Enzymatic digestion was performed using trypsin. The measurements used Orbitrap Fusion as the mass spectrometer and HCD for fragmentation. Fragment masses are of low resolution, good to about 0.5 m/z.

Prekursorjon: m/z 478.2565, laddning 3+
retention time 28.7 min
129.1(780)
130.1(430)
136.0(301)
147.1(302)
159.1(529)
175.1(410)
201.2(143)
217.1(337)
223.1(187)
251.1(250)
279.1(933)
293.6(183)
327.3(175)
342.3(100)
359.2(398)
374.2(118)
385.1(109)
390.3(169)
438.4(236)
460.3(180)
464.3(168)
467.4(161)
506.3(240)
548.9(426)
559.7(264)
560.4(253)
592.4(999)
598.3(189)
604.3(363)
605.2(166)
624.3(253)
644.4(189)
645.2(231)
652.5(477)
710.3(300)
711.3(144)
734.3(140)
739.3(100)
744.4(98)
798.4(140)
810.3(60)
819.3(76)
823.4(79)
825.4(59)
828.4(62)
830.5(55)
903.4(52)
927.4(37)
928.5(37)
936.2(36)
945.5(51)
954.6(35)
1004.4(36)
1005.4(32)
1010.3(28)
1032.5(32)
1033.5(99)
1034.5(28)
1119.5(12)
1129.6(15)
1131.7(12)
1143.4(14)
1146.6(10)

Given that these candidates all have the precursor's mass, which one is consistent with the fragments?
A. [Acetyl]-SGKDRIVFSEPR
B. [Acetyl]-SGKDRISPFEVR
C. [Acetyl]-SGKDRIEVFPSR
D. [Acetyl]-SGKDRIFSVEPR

C. Series b and y, matched ions: 11 for A, 7 for B, 13 for C and 11 for D.

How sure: 99%
Fragment assignments: a2 159.1, y1 175.1, b5(2+) 293.6, y3 359.2, b8(2+) 464.3, y4 506.3, y9(2+) 559.7, y10(2+) 624.3, y11(2+) 652.5, y6 734.3, b7-18 810.3, b7 828.4, y7-17 830.5, b8 927.4